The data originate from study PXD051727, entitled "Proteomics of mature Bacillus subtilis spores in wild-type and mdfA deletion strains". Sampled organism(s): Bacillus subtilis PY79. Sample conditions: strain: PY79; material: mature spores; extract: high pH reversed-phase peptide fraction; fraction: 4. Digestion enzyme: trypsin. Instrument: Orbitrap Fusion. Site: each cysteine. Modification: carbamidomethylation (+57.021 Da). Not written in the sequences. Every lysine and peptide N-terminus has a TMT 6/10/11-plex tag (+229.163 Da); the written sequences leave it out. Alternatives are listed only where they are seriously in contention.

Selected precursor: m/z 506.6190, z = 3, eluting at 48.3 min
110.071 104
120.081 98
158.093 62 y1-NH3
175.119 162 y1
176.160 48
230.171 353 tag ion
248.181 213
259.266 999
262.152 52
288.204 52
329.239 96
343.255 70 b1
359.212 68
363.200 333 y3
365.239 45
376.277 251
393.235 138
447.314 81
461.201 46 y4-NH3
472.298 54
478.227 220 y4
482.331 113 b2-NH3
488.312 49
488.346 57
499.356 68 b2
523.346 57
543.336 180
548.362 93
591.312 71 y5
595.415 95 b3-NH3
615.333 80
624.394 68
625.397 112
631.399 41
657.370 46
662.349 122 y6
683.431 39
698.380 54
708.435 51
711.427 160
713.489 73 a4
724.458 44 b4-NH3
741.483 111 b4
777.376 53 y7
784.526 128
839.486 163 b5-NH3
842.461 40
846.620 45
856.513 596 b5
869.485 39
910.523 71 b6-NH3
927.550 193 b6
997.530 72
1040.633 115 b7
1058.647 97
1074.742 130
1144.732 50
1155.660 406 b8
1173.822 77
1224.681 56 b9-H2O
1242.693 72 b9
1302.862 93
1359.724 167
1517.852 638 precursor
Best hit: LRIEDALN(deam)STR, probability 99%
Calculated mass: 1516.8412 Da | Explained intensity: 50% | Bond coverage: 9 of 10 | Protein match: Chaperonin GroEL (groEL, P28598) | Protein positions: 392-402 | Organism: Bacillus subtilis | Observed mass: 1516.835 Da